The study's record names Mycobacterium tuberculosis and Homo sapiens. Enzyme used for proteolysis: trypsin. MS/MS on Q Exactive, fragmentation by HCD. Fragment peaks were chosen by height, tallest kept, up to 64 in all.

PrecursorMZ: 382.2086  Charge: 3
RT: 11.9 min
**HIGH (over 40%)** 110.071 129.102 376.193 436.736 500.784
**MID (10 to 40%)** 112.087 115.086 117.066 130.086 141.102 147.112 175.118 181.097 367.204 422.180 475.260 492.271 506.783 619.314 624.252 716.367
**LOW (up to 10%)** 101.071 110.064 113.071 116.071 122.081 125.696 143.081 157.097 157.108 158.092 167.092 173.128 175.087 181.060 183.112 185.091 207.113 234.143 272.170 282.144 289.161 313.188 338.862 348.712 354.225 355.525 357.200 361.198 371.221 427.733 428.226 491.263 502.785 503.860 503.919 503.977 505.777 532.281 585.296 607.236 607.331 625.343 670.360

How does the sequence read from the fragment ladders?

Precursor record: m/z 382.2086 | charge 3+ | neutral mass 1143.604 Da.

y series from the C-terminal end, starting value H2O + H+ (19.018):
y1 175.118: +156.100 = R
y2 289.161: +114.043 = N
y3 376.193: +87.032 = S
y4 475.260: +99.067 = V
y5 532.281: +57.021 = G
y6 619.314: +87.033 = S
y7 716.367: +97.053 = P
Last y ion to MH+: 428.24 = an unread stretch

Putting the steps together: <gap 428.24>PSGVSNR. This is not a full sequence.

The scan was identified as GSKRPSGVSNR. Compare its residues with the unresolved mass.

Gap 428.24 -> GSKR (428.250)
Peptide mass: 1143.611 Da (calculated).

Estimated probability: 99%
Interpreted peaks:
m/z 112.087: imm. R-NH3
m/z 117.066: a(2)
m/z 157.108: y(1)-H2O
m/z 158.092: y(1)-NH3
m/z 175.118: y(1)
m/z 289.161: y(2)
m/z 376.193: y(3)
m/z 427.733: y(8)-H2O++
m/z 428.226: y(8)-NH3++
m/z 436.736: y(8)++
m/z 475.260: y(4)
m/z 492.271: y(9)-NH3++
m/z 500.784: y(9)++
m/z 532.281: y(5)
m/z 619.314: y(6)
m/z 670.360: b(7)
m/z 716.367: y(7)